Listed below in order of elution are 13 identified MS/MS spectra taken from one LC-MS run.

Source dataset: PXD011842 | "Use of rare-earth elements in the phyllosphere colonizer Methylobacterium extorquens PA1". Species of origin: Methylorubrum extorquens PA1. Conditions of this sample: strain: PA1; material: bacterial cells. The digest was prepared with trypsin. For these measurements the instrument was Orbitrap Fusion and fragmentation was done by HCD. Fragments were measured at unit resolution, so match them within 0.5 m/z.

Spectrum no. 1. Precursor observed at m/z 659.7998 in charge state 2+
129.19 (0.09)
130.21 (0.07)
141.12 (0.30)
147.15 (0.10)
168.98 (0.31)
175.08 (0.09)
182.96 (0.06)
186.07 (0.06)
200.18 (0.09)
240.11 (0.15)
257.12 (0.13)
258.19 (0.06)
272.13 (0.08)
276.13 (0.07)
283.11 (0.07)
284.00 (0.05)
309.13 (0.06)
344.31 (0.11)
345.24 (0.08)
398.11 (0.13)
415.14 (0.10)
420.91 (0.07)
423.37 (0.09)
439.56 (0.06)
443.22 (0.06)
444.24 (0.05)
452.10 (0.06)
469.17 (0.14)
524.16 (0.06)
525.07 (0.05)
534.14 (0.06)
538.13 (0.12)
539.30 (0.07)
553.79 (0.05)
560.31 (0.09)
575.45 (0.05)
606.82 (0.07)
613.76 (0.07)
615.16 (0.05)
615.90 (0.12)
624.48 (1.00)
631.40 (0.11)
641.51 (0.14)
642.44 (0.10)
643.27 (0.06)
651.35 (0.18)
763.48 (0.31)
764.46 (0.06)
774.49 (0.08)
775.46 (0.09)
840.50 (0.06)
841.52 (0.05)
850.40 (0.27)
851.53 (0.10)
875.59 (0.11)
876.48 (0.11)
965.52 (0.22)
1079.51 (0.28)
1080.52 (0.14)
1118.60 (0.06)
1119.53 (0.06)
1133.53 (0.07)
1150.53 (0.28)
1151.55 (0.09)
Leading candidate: APANDSPQDFEK
Match confidence: firm, 99%
Runners-up: none
Fragment matches: 129.19 = y1-H2O, 141.12 = a2, 147.15 = y1, 168.98 = b2, 240.11 = b3, 276.13 = y2, 423.37 = y3, 452.10 = b5-NH3, 469.17 = b5, 538.13 = y4 or b6-H2O, 624.48 = y11++, 763.48 = y6, 850.40 = y7, 851.53 = y7 iso1, 965.52 = y8, 1079.51 = y9, 1080.52 = y9 iso1, 1133.53 = y10-NH3, 1150.53 = y10, 1151.55 = y10 iso1

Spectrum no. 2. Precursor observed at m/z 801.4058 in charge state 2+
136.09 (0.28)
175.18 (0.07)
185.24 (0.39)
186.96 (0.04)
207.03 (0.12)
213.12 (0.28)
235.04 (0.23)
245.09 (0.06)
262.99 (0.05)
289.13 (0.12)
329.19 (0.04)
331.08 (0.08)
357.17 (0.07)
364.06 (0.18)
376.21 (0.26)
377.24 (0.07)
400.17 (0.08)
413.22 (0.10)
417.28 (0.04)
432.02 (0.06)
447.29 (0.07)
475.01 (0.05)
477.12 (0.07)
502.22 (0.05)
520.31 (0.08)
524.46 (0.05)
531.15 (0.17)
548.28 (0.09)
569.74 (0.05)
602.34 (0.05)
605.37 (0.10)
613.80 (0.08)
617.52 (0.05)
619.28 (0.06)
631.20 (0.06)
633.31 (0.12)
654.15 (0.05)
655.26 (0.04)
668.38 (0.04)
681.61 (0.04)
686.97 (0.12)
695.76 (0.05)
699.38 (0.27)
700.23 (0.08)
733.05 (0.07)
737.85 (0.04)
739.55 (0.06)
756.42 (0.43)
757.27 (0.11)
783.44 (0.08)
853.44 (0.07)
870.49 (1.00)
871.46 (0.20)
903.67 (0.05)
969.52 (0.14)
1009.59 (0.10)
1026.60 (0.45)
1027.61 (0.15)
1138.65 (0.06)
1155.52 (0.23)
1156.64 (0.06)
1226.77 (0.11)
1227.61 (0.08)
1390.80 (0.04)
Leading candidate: IVYAEGVNGPANQNR
Match confidence: firm, 99%
Runners-up: none
Fragment matches: 136.09 = immonium Y, 175.18 = y1, 185.24 = a2, 213.12 = b2, 289.13 = y2, 376.21 = b3, 377.24 = b3 iso1, 400.17 = y3-NH3, 417.28 = y3, 447.29 = b4, 531.15 = y4, 548.28 = a5, 602.34 = y5, 605.37 = a6, 613.80 = y12++, 633.31 = b6, 699.38 = y6, 700.23 = y6 iso1, 756.42 = y7, 757.27 = y7 iso1, 853.44 = y8-NH3, 870.49 = y8, 871.46 = y8 iso1, 969.52 = y9, 1026.60 = y10, 1027.61 = y10 iso1, 1155.52 = y11, 1156.64 = y11 iso1, 1226.77 = y12, 1227.61 = y12 iso1

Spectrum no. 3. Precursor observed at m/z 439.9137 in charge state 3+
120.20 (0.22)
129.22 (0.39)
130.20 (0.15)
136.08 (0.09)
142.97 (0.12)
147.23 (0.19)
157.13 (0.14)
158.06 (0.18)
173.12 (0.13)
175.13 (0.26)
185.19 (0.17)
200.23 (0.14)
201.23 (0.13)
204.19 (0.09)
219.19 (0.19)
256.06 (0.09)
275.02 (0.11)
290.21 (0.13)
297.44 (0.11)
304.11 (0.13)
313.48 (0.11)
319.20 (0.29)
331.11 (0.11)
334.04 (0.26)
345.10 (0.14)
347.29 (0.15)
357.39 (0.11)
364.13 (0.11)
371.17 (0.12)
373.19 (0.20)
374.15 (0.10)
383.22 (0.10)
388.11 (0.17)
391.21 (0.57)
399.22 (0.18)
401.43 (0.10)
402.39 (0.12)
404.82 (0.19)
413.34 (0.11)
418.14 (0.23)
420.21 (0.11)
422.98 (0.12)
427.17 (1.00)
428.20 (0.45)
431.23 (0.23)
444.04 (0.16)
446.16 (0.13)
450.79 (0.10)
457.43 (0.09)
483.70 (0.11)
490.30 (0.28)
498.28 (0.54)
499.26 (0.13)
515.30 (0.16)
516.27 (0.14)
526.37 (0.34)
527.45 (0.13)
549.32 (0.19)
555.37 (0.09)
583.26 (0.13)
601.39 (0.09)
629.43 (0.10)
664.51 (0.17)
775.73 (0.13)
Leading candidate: RVGGGVQDFAAIK
Match confidence: firm, 99%
Runners-up: none
Fragment matches: 120.20 = immonium F, 129.22 = a1 or y1-H2O, 147.23 = y1, 331.11 = y3, 402.39 = y4, 427.17 = b5, 526.37 = b6, 527.45 = b6 iso1, 549.32 = y5, 664.51 = y6

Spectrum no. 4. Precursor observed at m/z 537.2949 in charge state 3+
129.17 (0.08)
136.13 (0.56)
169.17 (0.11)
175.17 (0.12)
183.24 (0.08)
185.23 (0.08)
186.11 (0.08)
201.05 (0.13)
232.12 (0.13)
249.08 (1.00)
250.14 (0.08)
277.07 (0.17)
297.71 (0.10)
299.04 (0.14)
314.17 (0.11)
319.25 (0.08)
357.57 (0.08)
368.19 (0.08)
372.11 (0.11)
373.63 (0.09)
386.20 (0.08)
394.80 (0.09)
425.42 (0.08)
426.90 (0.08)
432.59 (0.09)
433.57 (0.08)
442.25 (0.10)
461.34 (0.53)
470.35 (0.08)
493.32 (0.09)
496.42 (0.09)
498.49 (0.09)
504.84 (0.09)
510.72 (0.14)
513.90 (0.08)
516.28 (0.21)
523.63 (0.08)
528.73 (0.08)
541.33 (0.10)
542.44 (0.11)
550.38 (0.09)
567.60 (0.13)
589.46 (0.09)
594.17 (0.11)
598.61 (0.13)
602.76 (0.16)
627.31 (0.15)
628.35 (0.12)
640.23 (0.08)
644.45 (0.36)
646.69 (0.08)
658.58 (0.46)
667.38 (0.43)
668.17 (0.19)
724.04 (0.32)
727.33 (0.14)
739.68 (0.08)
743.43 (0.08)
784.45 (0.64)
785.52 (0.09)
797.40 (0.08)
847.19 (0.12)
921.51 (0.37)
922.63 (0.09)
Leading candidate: YIEALVHGEGVAPVR
Match confidence: firm, 99%
Runners-up: none
Fragment matches: 136.13 = immonium Y, 175.17 = y1, 249.08 = a2, 277.07 = b2, 425.42 = y4-NH3, 442.25 = y4, 461.34 = y9++, 510.72 = y10++, 541.33 = y5, 567.60 = y11++, 602.76 = y12++, 658.58 = y13-H2O++, 667.38 = y13++, 724.04 = y14++, 727.33 = y7, 784.45 = y8, 785.52 = y8 iso1, 921.51 = y9, 922.63 = y9 iso1

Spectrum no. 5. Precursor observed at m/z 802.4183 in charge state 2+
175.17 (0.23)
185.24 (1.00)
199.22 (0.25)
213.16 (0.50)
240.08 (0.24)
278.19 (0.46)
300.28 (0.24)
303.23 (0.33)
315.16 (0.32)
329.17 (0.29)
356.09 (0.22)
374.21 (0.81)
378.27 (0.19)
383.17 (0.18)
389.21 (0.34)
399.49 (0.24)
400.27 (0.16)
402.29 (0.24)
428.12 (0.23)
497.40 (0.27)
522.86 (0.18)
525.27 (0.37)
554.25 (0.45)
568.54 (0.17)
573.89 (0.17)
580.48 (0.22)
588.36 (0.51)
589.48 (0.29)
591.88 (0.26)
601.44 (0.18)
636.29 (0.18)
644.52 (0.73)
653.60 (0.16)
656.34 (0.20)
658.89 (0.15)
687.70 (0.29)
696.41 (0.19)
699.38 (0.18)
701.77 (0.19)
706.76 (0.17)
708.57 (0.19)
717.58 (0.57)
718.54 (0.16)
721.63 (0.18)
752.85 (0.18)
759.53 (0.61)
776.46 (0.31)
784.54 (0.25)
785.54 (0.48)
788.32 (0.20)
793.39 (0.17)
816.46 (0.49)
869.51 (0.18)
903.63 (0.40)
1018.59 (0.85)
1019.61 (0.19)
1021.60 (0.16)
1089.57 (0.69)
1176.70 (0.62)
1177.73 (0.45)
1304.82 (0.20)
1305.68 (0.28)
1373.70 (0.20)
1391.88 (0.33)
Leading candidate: VLSGASADSVETLAQR
Match confidence: firm, 99%
Runners-up: none
Fragment matches: 175.17 = y1, 185.24 = a2, 213.16 = b2, 300.28 = b3, 303.23 = y2, 329.17 = a4, 374.21 = y3, 497.40 = b6-H2O, 588.36 = y5, 696.41 = y14++, 699.38 = y6-H2O, 717.58 = y6, 718.54 = y6 iso1, 752.85 = y15++, 788.32 = b9, 793.39 = parent-H2O++, 816.46 = y7, 869.51 = b10-H2O, 903.63 = y8, 1018.59 = y9, 1019.61 = y9 iso1, 1089.57 = y10, 1176.70 = y11, 1177.73 = y11 iso1, 1304.82 = y13, 1373.70 = y14-H2O, 1391.88 = y14

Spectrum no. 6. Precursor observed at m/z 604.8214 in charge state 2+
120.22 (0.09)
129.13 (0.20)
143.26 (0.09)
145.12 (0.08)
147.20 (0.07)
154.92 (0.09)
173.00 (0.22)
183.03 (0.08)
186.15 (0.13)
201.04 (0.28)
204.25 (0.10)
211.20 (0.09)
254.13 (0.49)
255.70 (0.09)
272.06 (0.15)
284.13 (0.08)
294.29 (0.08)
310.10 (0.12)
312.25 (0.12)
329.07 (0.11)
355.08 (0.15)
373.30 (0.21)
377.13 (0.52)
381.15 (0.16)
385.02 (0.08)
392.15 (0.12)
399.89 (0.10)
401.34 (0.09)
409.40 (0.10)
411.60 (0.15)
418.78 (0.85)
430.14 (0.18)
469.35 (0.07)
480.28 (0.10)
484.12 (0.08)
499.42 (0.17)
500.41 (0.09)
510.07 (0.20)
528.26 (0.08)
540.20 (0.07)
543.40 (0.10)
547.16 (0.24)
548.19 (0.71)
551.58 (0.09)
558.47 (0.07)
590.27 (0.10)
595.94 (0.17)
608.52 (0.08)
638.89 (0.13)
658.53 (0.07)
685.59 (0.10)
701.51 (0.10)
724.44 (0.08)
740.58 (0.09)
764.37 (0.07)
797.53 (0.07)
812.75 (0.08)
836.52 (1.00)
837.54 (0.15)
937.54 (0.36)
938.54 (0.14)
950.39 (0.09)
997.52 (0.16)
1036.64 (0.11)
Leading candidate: ATVTPMQVSFK
Match confidence: firm, 99%
Runners-up: none
Fragment matches: 120.22 = immonium F, 129.13 = y1-H2O, 145.12 = a2, 147.20 = y1, 173.00 = b2, 254.13 = b3-H2O, 272.06 = b3, 294.29 = y2, 355.08 = b4-H2O, 373.30 = b4, 381.15 = y3, 418.78 = y7++, 469.35 = y8++, 480.28 = y4, 595.94 = parent-H2O++, 608.52 = y5, 836.52 = y7, 837.54 = y7 iso1, 937.54 = y8, 938.54 = y8 iso1, 1036.64 = y9

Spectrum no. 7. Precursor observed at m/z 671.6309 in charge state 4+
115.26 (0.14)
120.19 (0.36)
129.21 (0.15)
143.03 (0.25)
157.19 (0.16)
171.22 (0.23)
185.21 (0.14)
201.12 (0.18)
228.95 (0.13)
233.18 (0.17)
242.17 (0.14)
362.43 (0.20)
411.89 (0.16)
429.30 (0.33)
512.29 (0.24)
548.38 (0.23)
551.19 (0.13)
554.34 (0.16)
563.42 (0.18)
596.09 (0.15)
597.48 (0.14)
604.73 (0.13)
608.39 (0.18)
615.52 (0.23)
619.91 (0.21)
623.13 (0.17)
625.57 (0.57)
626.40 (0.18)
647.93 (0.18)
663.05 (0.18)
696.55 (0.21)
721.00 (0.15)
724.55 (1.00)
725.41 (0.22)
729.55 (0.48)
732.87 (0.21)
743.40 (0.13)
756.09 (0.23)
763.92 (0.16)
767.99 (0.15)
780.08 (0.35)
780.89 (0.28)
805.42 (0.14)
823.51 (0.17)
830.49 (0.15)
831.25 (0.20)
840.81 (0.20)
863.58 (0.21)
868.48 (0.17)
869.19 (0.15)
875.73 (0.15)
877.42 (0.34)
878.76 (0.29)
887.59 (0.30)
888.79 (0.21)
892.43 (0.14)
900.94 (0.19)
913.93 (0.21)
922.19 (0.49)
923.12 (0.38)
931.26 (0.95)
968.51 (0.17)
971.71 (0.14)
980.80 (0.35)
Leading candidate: RGIQGLVVSNTTIARPTSLVESSVAK
Match confidence: good, 90%
Runners-up: none
Fragment matches: 129.21 = a1 or y1-H2O, 201.12 = y2-NH3, 512.29 = b5, 563.42 = b11++, 608.39 = b6-NH3, 625.57 = b6, 626.40 = b6 iso1, 724.55 = b7, 725.41 = b7 iso1, 729.55 = y14++, 780.08 = y15++, 823.51 = b8, 830.49 = y16++, 887.59 = y17++, 931.26 = y18++, 980.80 = y19++

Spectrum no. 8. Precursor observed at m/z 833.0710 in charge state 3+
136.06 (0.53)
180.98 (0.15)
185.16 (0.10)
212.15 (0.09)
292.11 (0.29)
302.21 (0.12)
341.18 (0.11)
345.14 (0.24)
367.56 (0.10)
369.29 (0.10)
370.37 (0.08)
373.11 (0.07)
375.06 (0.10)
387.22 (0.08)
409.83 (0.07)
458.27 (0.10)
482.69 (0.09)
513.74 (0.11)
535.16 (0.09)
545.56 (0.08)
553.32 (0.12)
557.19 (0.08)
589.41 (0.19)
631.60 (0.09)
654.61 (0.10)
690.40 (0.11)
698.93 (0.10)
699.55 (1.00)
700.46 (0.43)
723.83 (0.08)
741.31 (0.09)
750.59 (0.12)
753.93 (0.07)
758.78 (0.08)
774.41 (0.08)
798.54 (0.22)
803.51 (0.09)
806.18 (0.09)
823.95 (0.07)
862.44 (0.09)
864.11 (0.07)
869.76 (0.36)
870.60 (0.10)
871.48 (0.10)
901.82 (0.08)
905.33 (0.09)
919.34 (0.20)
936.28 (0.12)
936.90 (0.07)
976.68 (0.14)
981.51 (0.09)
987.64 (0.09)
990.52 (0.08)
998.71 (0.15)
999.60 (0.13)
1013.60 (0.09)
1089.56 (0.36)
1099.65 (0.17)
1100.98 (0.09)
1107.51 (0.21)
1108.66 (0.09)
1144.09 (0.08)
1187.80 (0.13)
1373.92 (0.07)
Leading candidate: IAC[Carbamidomethyl]LC[Carbamidomethyl]SSDTVYQTEAVPAAEALK
Match confidence: good, 90%
Runners-up: none
Fragment matches: 136.06 = immonium Y, 185.16 = b2, 345.14 = b3, 458.27 = b4, 699.55 = y7, 700.46 = y7 iso1, 750.59 = b13++, 774.41 = b7-H2O, 798.54 = y8, 806.18 = b14-H2O++, 869.76 = y9, 870.60 = y9 iso1, 981.51 = y10-NH3, 990.52 = b9-H2O, 998.71 = y10, 1089.56 = b10-H2O, 1099.65 = y11, 1107.51 = b10, 1108.66 = b10 iso1

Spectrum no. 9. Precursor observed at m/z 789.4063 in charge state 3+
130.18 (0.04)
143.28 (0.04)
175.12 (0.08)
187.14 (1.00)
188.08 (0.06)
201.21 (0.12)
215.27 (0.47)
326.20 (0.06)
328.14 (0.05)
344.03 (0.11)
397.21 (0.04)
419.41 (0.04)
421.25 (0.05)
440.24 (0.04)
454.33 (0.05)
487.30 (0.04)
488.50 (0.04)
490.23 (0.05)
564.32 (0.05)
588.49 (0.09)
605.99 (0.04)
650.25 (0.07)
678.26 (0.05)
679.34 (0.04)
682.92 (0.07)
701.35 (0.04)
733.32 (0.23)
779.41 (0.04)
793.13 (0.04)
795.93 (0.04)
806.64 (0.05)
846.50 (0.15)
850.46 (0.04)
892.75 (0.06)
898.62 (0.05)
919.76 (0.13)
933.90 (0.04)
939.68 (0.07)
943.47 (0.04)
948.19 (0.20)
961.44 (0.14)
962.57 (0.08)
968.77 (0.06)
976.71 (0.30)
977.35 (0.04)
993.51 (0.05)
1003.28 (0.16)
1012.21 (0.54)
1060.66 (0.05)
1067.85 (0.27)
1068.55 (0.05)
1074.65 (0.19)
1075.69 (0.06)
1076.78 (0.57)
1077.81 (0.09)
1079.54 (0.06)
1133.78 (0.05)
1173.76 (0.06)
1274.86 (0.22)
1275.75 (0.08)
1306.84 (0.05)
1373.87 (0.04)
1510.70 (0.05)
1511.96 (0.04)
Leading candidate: TLEAGGPETHVTVLDINEAMLR
Match confidence: firm, 99%
Runners-up: none
Fragment matches: 175.12 = y1, 187.14 = a2, 215.27 = b2, 326.20 = b3-H2O, 344.03 = b3, 397.21 = b4-H2O, 419.41 = y3, 454.33 = b5-H2O, 490.23 = y4, 588.49 = b12-H2O++, 733.32 = y6, 806.64 = y14++, 846.50 = y7, 919.76 = y16++, 943.47 = y8-H2O, 948.19 = y17++, 961.44 = y8, 962.57 = y8 iso1, 976.71 = y18++, 993.51 = b10, 1003.28 = y19-H2O++, 1012.21 = y19++, 1067.85 = y20-H2O++, 1074.65 = y9, 1075.69 = y9 iso1, 1076.78 = y20++, 1173.76 = y10, 1274.86 = y11, 1275.75 = y11 iso1, 1373.87 = y12, 1510.70 = y13

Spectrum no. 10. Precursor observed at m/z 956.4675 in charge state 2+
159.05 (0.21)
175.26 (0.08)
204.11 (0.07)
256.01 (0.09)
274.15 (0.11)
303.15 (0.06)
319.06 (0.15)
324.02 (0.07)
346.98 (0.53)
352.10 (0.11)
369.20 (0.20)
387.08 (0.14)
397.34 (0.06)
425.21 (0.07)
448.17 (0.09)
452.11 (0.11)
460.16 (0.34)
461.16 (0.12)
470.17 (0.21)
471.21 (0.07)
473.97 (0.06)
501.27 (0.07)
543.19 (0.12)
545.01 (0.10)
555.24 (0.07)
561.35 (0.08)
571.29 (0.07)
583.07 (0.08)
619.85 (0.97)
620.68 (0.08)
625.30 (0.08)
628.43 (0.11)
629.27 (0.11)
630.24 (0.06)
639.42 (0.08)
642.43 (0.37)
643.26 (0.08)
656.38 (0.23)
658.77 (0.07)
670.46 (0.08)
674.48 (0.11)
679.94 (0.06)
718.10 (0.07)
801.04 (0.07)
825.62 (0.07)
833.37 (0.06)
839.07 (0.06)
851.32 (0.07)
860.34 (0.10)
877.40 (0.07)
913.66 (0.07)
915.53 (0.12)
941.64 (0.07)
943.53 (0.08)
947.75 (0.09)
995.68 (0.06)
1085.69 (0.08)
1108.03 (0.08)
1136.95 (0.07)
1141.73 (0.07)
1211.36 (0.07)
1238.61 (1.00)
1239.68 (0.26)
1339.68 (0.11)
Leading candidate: WC[Carbamidomethyl]ILTPPEGTDPAAVER
Match confidence: firm, 99%
Runners-up: none
Fragment matches: 175.26 = y1, 319.06 = a2, 346.98 = b2, 460.16 = b3, 461.16 = b3 iso1, 555.24 = b4-H2O, 571.29 = y11++, 619.85 = y12++, 625.30 = y6-NH3, 642.43 = y6, 643.26 = y6 iso1, 656.38 = b5-H2O, 670.46 = y13++, 674.48 = b5, 915.53 = y9, 947.75 = parent-H2O++, 1141.73 = y11, 1238.61 = y12, 1239.68 = y12 iso1, 1339.68 = y13

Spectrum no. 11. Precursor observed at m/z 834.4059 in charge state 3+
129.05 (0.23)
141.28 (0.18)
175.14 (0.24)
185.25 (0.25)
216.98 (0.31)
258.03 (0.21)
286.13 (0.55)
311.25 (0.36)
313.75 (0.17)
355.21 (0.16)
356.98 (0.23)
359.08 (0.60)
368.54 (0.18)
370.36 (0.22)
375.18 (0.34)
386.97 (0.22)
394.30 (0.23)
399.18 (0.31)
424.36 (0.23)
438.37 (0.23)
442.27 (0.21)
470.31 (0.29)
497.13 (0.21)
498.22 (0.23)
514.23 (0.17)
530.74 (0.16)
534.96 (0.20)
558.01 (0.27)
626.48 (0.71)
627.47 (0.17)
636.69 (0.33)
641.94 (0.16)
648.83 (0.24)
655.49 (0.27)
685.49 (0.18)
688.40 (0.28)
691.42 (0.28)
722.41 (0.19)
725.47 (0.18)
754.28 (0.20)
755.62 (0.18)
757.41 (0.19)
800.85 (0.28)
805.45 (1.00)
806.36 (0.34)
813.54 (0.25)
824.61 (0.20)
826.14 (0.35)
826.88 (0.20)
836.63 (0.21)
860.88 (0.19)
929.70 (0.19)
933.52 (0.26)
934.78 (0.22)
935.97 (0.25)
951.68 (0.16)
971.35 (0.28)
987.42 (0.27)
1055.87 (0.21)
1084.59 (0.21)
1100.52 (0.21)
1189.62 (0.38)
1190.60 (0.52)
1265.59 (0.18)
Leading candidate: ADVLAMEEAGIVIGQAQPMSDAER
Match confidence: good, 90%
Runners-up: none
Fragment matches: 175.14 = y1, 286.13 = b3, 375.18 = y3, 399.18 = b4, 442.27 = a5, 470.31 = b5, 685.49 = b14++, 805.45 = y7, 806.36 = y7 iso1, 933.52 = y8, 987.42 = b10, 1100.52 = b11, 1189.62 = y11

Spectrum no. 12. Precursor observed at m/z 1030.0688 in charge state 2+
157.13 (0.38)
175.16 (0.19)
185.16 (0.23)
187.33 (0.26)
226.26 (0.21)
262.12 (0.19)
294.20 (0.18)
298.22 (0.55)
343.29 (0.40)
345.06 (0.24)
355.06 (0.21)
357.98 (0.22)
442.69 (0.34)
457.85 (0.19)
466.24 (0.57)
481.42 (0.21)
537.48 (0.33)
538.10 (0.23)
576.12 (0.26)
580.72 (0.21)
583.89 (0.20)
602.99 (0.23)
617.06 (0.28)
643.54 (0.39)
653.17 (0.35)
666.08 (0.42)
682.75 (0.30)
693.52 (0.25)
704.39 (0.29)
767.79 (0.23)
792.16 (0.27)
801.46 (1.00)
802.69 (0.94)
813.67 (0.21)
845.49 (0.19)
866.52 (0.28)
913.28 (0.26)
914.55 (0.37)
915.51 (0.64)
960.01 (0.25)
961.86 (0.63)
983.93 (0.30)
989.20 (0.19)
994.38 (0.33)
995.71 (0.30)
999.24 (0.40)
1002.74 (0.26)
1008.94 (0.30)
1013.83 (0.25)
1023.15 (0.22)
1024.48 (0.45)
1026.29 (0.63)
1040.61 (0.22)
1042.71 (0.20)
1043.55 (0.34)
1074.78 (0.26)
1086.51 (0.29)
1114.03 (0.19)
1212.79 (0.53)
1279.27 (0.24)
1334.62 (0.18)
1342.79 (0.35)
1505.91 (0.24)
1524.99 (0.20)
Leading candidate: AILASVYEGLQLPMDLGLR
Match confidence: firm, 99%
Runners-up: none
Fragment matches: 157.13 = a2, 175.16 = y1, 185.16 = b2, 298.22 = b3, 345.06 = y3, 537.48 = b6-H2O, 704.39 = y6, 801.46 = y7, 914.55 = y8, 994.38 = y18++, 1042.71 = y9, 1212.79 = y11

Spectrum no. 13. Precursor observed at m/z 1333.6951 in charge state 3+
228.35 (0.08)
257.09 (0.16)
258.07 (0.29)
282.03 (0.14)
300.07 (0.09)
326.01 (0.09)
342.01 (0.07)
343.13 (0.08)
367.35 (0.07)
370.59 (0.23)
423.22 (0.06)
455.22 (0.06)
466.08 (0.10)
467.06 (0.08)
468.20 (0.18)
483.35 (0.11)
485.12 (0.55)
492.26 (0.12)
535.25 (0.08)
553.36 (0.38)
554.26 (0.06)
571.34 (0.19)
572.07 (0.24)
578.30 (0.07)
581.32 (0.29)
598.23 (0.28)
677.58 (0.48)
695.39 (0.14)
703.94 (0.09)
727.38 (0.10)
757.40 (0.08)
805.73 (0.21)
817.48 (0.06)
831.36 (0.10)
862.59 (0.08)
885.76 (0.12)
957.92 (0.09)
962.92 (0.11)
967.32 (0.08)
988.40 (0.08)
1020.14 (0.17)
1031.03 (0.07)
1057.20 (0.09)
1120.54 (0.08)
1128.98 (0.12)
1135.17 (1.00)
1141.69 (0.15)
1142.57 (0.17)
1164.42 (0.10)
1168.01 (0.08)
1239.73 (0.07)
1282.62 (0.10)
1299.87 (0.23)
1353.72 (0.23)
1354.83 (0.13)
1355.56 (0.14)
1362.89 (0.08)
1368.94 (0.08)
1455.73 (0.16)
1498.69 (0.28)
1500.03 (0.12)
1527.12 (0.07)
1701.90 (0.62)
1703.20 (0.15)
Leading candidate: LDAANLPPLVSWGTSPEDIVSILGTVPDPAQIADENKR
Match confidence: good, 90%
Runners-up: none
Fragment matches: 282.03 = b3-H2O, 300.07 = b3, 343.13 = a4, 423.22 = y7++, 468.20 = b5-NH3, 485.12 = b5, 571.34 = y10++, 581.32 = b6-NH3, 598.23 = b6, 677.58 = y12++, 695.39 = b7, 862.59 = y16++, 1141.69 = y10, 1282.62 = y24++, 1353.72 = y12, 1354.83 = y12 iso1, 1498.69 = y28++